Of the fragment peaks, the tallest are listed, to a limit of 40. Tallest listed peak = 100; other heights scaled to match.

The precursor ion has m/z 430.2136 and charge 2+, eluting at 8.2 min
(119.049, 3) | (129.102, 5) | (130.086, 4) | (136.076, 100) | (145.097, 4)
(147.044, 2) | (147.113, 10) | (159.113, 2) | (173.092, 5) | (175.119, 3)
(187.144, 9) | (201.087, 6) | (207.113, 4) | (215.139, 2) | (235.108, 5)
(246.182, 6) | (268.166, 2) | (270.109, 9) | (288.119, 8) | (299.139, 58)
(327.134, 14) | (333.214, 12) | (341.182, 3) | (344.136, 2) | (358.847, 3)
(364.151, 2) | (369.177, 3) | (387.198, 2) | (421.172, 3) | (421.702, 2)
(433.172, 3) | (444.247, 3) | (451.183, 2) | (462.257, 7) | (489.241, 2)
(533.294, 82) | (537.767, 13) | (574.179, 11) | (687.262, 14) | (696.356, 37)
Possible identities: no reliable match
Observed mass: 858.413 Da

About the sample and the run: The sample originates from Homo sapiens. Enzyme: trypsin. Data were collected with HCD fragmentation on Orbitrap Fusion Lumos.